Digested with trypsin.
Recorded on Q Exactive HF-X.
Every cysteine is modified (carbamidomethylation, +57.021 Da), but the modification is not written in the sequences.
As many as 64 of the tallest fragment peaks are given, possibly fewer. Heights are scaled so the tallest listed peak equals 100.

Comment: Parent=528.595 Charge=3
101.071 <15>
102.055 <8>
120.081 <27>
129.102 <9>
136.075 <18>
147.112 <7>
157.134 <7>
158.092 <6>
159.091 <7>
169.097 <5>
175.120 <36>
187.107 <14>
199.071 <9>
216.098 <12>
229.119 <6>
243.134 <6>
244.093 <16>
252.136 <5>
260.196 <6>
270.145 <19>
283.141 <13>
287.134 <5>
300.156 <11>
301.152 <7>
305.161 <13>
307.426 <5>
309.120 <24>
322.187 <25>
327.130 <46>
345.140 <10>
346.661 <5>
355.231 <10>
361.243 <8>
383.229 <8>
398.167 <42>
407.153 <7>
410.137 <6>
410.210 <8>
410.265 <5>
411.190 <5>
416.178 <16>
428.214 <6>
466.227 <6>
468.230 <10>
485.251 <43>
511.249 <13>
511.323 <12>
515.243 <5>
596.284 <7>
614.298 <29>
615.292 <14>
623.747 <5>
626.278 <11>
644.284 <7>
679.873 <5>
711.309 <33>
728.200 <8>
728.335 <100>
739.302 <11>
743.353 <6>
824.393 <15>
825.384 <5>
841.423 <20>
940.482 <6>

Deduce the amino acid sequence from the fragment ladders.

The precursor is at m/z 528.595, its charge is 3+, and its neutral mass is 1582.763 Da.

For the y series, read from the C-terminus and start from water plus a proton (19.018):
y1 175.120: +156.102 = R
y2 322.187: +147.067 = F
y3 485.251: +163.064 = Y
y4 614.298: +129.047 = E
y5 728.335: +114.037 = N
y6 841.423: +113.088 = L/I
y7 940.482: +99.059 = V
The last y ion falls 643.29 short of MH+, which corresponds to residues left unassigned

b series, N-terminal residue first, counted from a proton (1.007):
b ion 345.140: +344.133 = residues left unassigned
b ion 416.178: +71.038 = A
b ion 644.284: +228.106 = a gap, perhaps D + L/I, or E + V, or M + P
b ion 743.353: +99.069 = V

Putting the steps together: [gap 344.133]A[gap 228.106]VLNEYFR. This is not a full sequence. Any L could be I.

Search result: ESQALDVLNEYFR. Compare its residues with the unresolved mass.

344.133 = ESQ (calculated 344.133)
228.106 = LD (calculated 228.111)
Total: 1582.763 Da calculated, 1582.763 Da from the precursor.

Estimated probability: 99%
Explained peaks:
101.071 immonium Q
102.055 a1
120.081 immonium F
136.075 immonium Y
158.092 y1-NH3
175.120 y1
199.071 b2-H2O
216.098 internal SQ
229.119 internal LD
244.093 internal NE
287.134 internal SQA
300.156 internal ALD
305.161 y2-NH3
322.187 y2
327.130 b3-H2O
345.140 b3
398.167 b4-H2O
407.153 internal NEY
416.178 b4
428.214 internal QALD
468.230 y3-NH3
485.251 y3
511.249 b5-H2O
596.284 y4-H2O
614.298 y4
626.278 b6-H2O
644.284 b6
711.309 y5-NH3
728.335 y5
743.353 b7
824.393 y6-NH3
841.423 y6
940.482 y7